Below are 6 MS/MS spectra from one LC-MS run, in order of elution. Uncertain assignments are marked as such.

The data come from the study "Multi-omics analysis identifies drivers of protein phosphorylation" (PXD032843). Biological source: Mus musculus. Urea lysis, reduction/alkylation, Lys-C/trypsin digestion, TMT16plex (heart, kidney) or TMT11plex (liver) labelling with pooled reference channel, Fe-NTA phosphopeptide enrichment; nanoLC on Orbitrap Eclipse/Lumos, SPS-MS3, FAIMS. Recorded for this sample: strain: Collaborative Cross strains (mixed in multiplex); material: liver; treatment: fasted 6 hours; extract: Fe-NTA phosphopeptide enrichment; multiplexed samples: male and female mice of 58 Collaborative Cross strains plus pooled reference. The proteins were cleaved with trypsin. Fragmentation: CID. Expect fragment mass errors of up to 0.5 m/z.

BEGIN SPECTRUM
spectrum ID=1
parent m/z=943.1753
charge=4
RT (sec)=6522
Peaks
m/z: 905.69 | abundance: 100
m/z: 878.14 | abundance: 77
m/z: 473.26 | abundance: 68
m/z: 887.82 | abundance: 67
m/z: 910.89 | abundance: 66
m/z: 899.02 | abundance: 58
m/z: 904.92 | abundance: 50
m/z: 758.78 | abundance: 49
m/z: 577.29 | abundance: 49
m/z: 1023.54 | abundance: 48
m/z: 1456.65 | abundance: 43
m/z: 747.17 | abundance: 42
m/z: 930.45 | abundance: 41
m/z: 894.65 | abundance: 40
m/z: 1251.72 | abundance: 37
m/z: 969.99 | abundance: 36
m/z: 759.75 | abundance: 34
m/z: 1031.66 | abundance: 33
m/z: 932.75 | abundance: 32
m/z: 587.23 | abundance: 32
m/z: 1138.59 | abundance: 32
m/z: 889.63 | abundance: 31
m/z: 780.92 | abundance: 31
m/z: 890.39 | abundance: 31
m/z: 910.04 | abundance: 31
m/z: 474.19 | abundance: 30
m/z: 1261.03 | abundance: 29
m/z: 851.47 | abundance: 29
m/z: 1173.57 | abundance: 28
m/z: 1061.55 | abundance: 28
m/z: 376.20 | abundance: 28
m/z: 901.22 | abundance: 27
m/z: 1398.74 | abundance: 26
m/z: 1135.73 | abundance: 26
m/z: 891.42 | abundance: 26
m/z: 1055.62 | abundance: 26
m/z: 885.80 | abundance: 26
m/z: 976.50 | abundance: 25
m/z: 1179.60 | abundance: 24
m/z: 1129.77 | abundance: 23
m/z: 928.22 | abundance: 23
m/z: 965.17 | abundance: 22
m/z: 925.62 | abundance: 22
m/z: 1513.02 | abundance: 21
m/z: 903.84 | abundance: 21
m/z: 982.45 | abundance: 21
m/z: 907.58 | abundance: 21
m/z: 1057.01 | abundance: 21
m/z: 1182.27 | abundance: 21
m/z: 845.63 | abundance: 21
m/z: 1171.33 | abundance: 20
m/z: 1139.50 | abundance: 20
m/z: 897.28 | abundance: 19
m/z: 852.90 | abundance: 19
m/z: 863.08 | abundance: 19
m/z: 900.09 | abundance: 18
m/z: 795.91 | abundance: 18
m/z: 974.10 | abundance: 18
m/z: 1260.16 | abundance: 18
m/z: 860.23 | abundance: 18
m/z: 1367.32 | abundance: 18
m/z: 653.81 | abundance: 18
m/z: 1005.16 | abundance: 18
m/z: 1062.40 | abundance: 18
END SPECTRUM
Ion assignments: none
Call: none found

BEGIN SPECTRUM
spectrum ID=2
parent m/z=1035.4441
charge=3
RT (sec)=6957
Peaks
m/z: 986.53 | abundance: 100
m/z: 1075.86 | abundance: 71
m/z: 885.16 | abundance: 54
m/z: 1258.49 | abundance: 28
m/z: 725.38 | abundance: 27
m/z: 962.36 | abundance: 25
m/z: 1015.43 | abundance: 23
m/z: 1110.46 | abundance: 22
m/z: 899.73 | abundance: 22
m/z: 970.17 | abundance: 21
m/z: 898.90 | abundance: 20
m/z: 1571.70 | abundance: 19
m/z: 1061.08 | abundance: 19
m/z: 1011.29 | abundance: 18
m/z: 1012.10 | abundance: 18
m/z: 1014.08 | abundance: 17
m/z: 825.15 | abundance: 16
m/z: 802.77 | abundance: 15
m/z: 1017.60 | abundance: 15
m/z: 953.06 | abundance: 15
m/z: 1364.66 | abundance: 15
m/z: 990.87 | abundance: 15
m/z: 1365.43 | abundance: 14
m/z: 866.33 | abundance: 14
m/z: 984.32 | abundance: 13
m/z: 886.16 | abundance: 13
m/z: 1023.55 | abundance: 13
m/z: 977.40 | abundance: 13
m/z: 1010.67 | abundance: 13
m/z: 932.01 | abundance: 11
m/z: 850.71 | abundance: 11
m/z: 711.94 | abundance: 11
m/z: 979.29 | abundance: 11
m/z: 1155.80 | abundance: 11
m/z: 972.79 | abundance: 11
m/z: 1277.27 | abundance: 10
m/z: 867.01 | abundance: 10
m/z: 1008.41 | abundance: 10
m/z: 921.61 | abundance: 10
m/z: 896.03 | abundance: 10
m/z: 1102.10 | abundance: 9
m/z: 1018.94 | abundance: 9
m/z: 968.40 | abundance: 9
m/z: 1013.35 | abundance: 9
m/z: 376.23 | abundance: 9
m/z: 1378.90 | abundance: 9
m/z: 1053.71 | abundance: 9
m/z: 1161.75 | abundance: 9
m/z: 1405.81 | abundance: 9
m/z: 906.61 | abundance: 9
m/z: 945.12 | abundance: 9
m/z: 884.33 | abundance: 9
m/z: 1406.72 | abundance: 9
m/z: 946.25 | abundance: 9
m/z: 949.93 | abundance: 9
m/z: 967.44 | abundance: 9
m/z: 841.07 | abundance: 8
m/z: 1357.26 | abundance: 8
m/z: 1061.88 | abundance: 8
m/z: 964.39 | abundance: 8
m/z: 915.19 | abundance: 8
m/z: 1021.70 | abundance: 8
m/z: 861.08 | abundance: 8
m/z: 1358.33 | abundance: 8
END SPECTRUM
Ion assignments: [(376.23, "y1 +K(tmt)"), (725.38, "y4 +SDM(ox)"), (885.16, "y5 +C(cam)"), (984.32, "y6 +V"), (825.15, "b5"), (1357.26, "b10"), (1571.70, "b12 +TL"), (850.71, "b13++ +E"), (915.19, "b14++ +E"), (1061.08, "b16++ +C(cam)M"), (1110.46, "b17++ +V"), (1008.41, "b7-H2O"), (866.33, "b14-H3PO4++"), (986.53, "b15-H2O++"), (884.33, "a6"), (886.16, "y5 M+1"), (1358.33, "b10 M+1")]
Call: (tmt)-S(ph)PSMISNDSETLEEC(cam)MVC(cam)SDM(ox)K(tmt)
Match confidence: weak, 60%
Not ruled out: (tmt)-SPS(ph)MISNDSETLEEC(cam)MVC(cam)SDM(ox)K(tmt) - very weak, 20%

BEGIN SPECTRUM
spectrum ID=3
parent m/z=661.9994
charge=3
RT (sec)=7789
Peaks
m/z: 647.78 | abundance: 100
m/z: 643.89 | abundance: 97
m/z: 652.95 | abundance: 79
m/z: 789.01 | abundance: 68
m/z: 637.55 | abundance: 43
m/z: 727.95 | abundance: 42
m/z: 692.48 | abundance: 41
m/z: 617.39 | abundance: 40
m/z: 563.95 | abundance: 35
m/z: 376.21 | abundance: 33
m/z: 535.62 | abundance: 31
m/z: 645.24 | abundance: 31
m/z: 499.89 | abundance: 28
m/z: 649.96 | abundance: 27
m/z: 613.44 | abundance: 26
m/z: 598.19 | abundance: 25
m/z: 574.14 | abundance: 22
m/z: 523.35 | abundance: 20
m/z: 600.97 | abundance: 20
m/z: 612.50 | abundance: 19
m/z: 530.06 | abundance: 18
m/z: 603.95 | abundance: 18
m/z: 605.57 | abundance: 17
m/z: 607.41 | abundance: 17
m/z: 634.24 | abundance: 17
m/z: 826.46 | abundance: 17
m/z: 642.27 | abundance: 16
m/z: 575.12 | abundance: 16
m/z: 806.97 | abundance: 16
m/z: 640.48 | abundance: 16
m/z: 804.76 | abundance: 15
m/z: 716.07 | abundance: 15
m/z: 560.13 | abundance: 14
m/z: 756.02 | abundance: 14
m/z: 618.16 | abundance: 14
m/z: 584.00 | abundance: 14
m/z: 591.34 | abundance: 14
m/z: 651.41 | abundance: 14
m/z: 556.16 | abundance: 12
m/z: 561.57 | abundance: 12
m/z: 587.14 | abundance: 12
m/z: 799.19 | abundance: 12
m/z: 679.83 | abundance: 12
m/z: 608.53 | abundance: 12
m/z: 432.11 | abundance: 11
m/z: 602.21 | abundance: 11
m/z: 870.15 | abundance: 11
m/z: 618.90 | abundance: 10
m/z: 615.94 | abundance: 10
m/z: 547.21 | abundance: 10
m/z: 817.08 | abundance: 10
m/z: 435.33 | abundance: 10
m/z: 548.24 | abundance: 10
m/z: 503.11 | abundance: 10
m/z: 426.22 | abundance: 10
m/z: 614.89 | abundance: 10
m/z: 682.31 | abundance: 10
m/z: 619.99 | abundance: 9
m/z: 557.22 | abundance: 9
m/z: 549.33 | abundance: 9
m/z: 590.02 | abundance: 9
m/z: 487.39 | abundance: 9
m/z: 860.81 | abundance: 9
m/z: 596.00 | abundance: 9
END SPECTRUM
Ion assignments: [(530.06, "y5"), (563.95, "b9++"), (607.41, "b10++ +S"), (692.48, "b12++ +VA"), (727.95, "b13++ +A"), (806.97, "b15++ +GT"), (432.11, "y5-H3PO4"), (503.11, "y6-H3PO4"), (870.15, "b17-H3PO4++")]
Call: (tmt)-LQLATLEAGSVAAGTGS(ph)E
Match confidence: moderate, 75%
Not ruled out: (tmt)-LQLATLEAGSVAAGT(ph)GSE - very weak, 15%

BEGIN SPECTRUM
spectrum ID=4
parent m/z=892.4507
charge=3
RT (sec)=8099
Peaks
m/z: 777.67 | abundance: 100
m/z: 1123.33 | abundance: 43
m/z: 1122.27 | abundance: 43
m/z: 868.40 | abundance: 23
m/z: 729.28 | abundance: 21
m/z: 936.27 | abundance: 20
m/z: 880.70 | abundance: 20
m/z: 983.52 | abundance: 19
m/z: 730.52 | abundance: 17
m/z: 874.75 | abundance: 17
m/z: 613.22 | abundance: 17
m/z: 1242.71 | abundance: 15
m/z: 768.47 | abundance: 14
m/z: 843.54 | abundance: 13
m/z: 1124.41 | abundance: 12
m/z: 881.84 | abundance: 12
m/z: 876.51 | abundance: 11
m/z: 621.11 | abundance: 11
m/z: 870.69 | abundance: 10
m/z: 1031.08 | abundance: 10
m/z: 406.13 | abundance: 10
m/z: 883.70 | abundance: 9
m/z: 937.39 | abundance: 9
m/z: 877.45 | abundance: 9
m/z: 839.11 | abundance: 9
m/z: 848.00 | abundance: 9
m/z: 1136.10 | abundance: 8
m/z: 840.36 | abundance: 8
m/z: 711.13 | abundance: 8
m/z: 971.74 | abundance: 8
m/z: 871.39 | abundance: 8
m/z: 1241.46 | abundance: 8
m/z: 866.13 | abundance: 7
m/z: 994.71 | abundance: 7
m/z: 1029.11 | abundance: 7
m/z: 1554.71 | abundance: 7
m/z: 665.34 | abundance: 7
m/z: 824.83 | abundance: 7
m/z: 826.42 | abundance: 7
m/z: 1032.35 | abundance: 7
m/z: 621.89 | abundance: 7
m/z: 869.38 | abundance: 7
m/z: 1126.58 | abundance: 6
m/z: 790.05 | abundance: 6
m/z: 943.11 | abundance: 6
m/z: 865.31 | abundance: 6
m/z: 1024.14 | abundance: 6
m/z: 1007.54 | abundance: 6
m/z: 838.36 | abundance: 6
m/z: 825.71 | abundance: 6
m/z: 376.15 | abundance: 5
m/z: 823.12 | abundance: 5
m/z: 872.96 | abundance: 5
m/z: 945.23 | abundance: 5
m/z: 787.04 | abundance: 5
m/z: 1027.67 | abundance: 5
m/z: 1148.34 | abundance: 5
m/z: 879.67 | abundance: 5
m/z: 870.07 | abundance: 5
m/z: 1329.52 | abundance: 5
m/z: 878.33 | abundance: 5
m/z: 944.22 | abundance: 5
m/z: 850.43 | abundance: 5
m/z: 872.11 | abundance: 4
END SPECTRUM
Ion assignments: [(406.13, "y4"), (729.28, "y7 +PLL"), (1241.46, "y12"), (621.11, "y12++"), (777.67, "y16++"), (870.69, "y17++ +W"), (1032.35, "y21++"), (711.13, "b4"), (865.31, "b6 +PG"), (936.27, "b7 +A"), (1122.27, "b8 +W"), (840.36, "y8-NH3"), (768.47, "y16-H2O++"), (613.22, "b4-H3PO4"), (838.36, "b7-H3PO4"), (1329.52, "b11-H2O"), (937.39, "b7 M+1")]
Call: (tmt)-SQS(ph)VPGAWPGASPLSSQPLLGSSR
Match confidence: moderate, 70%
Not ruled out: (tmt)-S(ph)QSVPGAWPGASPLSSQPLLGSSR - very weak, 15%

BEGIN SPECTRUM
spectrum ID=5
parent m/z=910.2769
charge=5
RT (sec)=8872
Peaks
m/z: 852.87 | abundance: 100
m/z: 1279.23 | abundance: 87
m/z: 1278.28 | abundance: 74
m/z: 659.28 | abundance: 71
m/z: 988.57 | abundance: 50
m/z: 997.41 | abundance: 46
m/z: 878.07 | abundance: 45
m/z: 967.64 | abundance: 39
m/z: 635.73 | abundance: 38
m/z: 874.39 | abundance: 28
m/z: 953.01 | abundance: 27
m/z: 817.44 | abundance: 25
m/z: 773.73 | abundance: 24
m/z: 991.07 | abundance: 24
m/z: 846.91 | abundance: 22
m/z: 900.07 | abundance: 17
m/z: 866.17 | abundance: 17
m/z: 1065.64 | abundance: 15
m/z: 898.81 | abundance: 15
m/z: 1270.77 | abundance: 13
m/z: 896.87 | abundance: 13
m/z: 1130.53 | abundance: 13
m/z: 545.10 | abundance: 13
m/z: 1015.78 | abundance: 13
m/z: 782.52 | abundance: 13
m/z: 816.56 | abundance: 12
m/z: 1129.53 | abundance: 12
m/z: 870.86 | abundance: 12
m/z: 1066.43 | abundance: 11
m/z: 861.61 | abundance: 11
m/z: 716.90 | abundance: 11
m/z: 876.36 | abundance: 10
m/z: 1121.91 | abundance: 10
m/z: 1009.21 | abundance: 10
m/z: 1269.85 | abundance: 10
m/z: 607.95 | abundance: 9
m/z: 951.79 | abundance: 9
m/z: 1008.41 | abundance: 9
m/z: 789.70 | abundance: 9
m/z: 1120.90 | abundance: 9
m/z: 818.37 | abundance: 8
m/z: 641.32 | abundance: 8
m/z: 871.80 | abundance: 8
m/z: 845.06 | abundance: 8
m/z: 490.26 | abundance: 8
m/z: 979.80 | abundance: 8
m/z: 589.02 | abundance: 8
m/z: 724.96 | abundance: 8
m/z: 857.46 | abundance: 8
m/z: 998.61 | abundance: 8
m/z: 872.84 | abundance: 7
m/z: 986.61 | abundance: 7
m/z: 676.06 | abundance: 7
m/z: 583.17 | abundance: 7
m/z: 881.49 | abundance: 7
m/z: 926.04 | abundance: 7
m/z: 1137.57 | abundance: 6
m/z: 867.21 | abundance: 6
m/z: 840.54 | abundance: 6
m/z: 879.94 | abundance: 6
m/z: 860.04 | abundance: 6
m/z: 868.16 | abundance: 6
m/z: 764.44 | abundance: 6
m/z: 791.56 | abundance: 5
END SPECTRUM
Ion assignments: [(490.26, "y2 +NK(tmt)"), (724.96, "y10++"), (789.70, "y11++ +E"), (951.79, "y14++ +QPV"), (1065.64, "y16++ +NN"), (1129.53, "y17++ +Q"), (1278.28, "y20++ +PSL"), (852.87, "y20+++"), (876.36, "y21+++ +A"), (782.52, "b12++"), (997.41, "b17++"), (817.44, "b6-H3PO4")]
Call: (tmt)-S(ph)PPVQPHTPVTISLGTAPSLQNNQPVEFNHAINYVNK(tmt)
Match confidence: moderate, 65%
Not ruled out: (tmt)-SPPVQPHT(ph)PVTISLGTAPSLQNNQPVEFNHAINYVNK(tmt) - very weak, 15%; (tmt)-SPPVQPHTPVTIS(ph)LGTAPSLQNNQPVEFNHAINYVNK(tmt) - very weak, 5%

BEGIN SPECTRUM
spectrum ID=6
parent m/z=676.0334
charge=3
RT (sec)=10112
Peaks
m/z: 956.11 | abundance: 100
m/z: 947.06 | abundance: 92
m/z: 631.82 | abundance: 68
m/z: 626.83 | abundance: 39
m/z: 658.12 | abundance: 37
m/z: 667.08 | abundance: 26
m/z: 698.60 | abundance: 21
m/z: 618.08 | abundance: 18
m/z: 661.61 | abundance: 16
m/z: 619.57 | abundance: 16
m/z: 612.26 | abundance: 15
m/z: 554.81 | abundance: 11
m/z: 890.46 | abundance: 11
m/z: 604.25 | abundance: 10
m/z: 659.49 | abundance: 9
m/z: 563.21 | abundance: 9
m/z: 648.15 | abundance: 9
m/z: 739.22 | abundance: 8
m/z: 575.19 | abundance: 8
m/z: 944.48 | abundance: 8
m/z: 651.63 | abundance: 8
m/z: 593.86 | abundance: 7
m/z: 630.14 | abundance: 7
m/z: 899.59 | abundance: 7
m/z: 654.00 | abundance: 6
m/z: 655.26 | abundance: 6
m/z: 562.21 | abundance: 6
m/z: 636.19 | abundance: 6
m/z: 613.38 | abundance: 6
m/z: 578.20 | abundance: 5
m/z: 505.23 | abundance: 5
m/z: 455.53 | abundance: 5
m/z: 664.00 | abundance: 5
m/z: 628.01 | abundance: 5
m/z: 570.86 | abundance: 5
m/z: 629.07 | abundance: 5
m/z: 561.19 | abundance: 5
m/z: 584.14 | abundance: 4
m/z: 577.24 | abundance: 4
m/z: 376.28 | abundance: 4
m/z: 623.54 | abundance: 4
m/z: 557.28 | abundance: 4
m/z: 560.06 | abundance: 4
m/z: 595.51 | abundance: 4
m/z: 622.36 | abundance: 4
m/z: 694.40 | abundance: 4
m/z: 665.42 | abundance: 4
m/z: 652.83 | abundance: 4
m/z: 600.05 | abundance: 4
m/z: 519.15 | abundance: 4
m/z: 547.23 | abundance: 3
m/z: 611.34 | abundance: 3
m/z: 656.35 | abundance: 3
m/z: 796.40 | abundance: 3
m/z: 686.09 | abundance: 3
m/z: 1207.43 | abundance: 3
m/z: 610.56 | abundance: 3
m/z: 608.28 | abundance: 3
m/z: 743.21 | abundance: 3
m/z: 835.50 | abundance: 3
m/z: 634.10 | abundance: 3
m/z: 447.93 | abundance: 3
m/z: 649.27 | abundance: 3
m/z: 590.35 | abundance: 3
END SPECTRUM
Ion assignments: [(796.40, "b5"), (554.81, "b8++ +LQA"), (604.25, "b9++ +V"), (956.11, "b15++"), (665.42, "b4-H2O"), (890.46, "b14-H2O++"), (947.06, "b15-H2O++")]
Call: (tmt)-IQDPLLQAVT(ph)PNPTLP
Match confidence: weak, 45%
Not ruled out: (tmt)-IQDPLLQAVTPNPT(ph)LP - very weak, 10%